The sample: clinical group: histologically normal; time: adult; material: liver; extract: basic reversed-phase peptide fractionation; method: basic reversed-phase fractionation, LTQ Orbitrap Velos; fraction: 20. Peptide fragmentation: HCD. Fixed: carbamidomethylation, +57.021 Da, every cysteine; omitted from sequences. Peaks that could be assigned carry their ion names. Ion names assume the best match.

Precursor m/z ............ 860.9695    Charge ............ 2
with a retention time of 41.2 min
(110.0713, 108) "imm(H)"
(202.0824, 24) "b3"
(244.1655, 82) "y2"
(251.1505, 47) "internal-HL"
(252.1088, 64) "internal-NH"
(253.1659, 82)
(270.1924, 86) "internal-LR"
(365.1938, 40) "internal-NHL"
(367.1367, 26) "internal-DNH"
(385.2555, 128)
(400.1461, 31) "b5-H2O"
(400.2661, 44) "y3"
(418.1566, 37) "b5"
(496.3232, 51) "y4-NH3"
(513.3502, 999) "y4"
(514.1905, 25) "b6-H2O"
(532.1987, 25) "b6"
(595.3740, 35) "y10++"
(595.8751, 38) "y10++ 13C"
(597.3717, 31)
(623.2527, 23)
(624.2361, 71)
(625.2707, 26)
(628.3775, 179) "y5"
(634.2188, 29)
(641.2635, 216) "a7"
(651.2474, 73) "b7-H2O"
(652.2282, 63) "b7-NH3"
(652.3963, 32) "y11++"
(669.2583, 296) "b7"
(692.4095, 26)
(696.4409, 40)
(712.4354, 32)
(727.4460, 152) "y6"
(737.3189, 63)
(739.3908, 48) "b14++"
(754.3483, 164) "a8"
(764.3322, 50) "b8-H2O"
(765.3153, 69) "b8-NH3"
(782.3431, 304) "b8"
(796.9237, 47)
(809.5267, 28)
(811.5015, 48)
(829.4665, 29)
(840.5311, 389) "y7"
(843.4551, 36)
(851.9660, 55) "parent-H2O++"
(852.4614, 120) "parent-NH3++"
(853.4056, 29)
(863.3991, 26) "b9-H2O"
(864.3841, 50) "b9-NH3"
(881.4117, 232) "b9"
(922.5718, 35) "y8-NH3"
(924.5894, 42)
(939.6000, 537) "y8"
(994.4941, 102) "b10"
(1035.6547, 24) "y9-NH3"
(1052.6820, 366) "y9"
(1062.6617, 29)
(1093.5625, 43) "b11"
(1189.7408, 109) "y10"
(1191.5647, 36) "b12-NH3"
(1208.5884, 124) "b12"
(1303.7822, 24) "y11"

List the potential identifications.
SGGTDNHLVLVDLRPK
Conf.: 99%

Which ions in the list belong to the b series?
b3, b5, b6, b7, b8, b9, b10, b11, b12 and b14.